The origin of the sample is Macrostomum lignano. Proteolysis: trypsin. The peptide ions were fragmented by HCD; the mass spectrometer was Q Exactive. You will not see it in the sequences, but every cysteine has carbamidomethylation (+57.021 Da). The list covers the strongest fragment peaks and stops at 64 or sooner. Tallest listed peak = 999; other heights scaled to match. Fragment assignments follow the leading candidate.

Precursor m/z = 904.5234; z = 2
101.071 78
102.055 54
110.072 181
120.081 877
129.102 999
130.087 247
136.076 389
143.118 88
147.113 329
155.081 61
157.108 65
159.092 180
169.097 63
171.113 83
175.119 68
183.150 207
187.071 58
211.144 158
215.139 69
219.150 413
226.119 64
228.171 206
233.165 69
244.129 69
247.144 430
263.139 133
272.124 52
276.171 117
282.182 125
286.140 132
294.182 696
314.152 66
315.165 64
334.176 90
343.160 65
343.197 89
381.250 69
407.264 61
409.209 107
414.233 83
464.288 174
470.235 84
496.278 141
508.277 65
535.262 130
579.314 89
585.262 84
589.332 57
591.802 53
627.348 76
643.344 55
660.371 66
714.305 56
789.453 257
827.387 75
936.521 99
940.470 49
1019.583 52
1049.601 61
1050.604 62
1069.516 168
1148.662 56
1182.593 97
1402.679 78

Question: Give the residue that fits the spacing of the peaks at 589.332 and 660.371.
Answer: The spacing of 71.039 matches alanine (A), whose residue mass is 71.037.

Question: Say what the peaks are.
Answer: 147.113 y1 | 294.182 y2 | 409.209 y3 | 508.277 y4 | 579.314 y5 | 789.453 y7 | 936.521 y8 | 1049.601 y9 | 1148.662 y10 | 247.144 b2 | 589.332 b5 | 660.371 b6 | 1019.583 b9 | 129.102 y1-H2O | 130.087 y1-NH3 | 276.171 y2-H2O | 643.344 b6-NH3 | 219.150 a2 | 143.118 int AV-CO | 171.113 int AV | 183.150 int PL-CO | 187.071 int DA | 211.144 int PL | 228.171 int VK | 244.129 int KD | 282.182 int PLA | 286.140 int DAV | 315.165 int KDA | 343.197 int VKD | 381.250 int PLAV | 414.233 int VKDA | 496.278 int PLAVD | 120.081 immonium F | 1050.604 y9 13C

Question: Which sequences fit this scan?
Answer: FVVKDAVLFPLAVDFK
Confidence in the match: secure

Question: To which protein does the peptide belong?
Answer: Hypoxia up-regulated protein 1 (A0A1I8IAH5), residues 1626 to 1641 (other genes whose proteins hold it: 5).

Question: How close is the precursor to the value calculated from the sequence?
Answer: The theoretical m/z is 904.5215, which gives an error of +2.1 ppm.

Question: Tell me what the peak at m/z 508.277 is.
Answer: It is y4 at m/z 508.277: the last 4 residues (VDFK), charge 1+.

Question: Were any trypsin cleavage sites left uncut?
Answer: The missed-cleavage count is 1, with no cut after K4.